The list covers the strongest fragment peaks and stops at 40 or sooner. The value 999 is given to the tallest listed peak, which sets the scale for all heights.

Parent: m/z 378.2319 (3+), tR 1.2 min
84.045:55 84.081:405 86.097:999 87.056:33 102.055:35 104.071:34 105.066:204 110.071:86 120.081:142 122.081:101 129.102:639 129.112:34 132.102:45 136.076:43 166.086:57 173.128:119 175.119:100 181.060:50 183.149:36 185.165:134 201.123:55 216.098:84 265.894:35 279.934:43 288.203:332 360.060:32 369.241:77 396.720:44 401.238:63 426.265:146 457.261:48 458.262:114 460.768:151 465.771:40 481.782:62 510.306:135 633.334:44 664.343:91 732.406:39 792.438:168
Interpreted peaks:
84.081	Imm-K-17
86.097	Imm-L/I
87.056	Imm-N
120.081	Imm-F
129.112	Imm-R
175.119	y(1)
185.165	a(2)
288.203	y(2)
396.720	y(6)^2
460.768	y(7)^2
510.306	y(8)^2
664.343	y(5)
792.438	y(6)
Call: IVKKNFDLR - 0.99
Formula: C52H89N15O13
Precursor error: -2.3 ppm
Share of listed intensity explained: 54%
Bond coverage: 6 of 8
Protein: S-adenosylmethionine synthase isoform type-2 (MAT2A, P31153)
Protein's organism: Homo sapiens
Observed mass: 1131.674 Da

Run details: Origin (species): Homo sapiens. Tissue pulverised and lysed; HLA class I complexes immunopurified with W6/32 antibody on Protein G; peptides eluted in 10% acetic acid; offline RP-HPLC into 11 pooled fractions; nano LC-MS/MS on Q Exactive, label-free. The sample: material: kidney tumour tissue; clinical group: renal cell carcinoma; extract: HLA class I immunopeptides (W6/32 immunoprecipitation); fraction: 1. Undigested sample; no protease applied. Note that the instrument was Q Exactive HF.